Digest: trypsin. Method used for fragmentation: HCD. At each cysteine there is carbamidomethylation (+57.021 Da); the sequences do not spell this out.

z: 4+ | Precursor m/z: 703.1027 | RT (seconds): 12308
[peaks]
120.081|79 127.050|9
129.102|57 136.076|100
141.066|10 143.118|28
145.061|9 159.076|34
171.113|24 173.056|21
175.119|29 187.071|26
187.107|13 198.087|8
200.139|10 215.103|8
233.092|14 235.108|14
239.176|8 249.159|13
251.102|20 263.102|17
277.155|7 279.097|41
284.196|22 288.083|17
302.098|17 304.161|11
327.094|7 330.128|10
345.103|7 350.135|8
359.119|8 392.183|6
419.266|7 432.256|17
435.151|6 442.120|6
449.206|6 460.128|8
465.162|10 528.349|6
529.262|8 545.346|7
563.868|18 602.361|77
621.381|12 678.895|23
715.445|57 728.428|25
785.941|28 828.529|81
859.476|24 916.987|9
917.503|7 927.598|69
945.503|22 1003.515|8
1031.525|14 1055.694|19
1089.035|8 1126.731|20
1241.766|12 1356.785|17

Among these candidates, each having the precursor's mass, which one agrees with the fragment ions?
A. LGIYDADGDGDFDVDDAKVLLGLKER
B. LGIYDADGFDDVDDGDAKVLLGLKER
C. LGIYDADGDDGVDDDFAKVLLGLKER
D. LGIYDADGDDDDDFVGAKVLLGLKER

LGIYDADGDGDFDVDDAKVLLGLKER, labeled A. Matching the b and y ions to the spectrum gives 24 for A, 18 for B, 18 for C and 17 for D.

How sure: firm
Fragment matches:
m/z 120.081: immonium F
m/z 136.076: immonium Y
m/z 143.118: a2
m/z 145.061: internal-DG-CO
m/z 159.076: internal-DA-CO
m/z 171.113: b2
m/z 173.056: internal-DG
m/z 175.119: y1
m/z 187.071: internal-DA
m/z 187.107: internal-DV-CO
m/z 200.139: internal-AK
m/z 215.103: internal-DV
m/z 235.108: internal-DF-CO
m/z 249.159: internal-IY-CO
m/z 251.102: internal-YD-CO
m/z 263.102: internal-DF
m/z 277.155: internal-IY
m/z 279.097: internal-YD
m/z 284.196: b3
m/z 288.083: internal-DGD
m/z 302.098: internal-DAD
m/z 304.161: y2
m/z 330.128: internal-DVD
m/z 345.103: internal-DGDG
m/z 350.135: internal-YDA
m/z 359.119: internal-DADG
m/z 392.183: internal-IYD
m/z 432.256: y3
m/z 435.151: internal-DGDF
m/z 465.162: internal-YDAD
m/z 528.349: y9²⁺
m/z 563.868: y10²⁺
m/z 602.361: y5
m/z 621.381: y11²⁺
m/z 678.895: y12²⁺
m/z 715.445: y6
m/z 728.428: y13²⁺
m/z 785.941: y14²⁺
m/z 828.529: y7
m/z 859.476: y15²⁺
m/z 916.987: y16²⁺
m/z 927.598: y8
m/z 945.503: y17²⁺
m/z 1031.525: y19²⁺
m/z 1055.694: y9
m/z 1089.035: y20²⁺
m/z 1126.731: y10
m/z 1241.766: y11
m/z 1356.785: y12